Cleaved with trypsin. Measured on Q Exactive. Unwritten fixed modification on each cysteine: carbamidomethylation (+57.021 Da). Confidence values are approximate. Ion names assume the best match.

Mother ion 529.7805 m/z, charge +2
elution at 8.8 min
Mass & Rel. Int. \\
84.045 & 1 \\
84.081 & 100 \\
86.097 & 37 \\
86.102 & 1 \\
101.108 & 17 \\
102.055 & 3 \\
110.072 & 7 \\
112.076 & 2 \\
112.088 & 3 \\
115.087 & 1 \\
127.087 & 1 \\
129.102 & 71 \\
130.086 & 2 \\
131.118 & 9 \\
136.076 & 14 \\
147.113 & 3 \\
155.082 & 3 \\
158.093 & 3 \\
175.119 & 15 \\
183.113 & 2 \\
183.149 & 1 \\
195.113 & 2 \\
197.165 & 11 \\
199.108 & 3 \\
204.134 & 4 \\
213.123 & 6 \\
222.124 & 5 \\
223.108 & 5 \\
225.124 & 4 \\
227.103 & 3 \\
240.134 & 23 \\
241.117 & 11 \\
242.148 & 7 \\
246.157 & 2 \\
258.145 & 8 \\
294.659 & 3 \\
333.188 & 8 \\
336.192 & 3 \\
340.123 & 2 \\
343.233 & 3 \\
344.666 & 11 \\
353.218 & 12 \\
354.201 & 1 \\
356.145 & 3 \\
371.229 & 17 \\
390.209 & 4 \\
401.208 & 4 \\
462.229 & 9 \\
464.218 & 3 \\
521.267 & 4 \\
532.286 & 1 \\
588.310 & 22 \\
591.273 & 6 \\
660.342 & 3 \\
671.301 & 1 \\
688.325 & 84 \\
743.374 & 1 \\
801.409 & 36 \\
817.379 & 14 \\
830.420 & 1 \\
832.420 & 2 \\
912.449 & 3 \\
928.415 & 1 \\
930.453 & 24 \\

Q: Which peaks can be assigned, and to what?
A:
mz,ion
175.119,y1 +R
246.157,y2 +A
333.188,y3 +S
462.229,y4 +E
591.273,y5 +E
688.325,y6 +P
344.666,y6²⁺
801.409,y7 +L
401.208,y7²⁺
930.453,y8 +E
258.145,b2 +KE
371.229,b3 +L
158.093,y1-NH3
223.108,y4-NH3²⁺
671.301,y6-NH3
912.449,y8-H2O
240.134,b2-H2O
241.117,b2-NH3
353.218,b3-H2O
354.201,b3-NH3
101.108,a1
343.233,a3
521.267,parent-NH3²⁺
199.108,internal-PE-CO
227.103,internal-PE
356.145,internal-PEE
84.045,imm. E-H2O
84.081,imm. K-NH3
86.097,imm. L/I
102.055,imm. E
112.088,imm. R-NH3

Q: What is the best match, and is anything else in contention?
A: KELPEESAR, 0.90

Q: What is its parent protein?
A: Cysteine desulfurase IscS (iscS, Q1D2G6), residues 314 to 322.

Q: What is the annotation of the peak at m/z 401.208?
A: m/z 401.208 represents y7²⁺, namely the last 7 residues (LPEESAR), charge 2+.

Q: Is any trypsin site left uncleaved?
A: 1 left uncut: after K1.

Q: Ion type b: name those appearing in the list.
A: b2 and b3.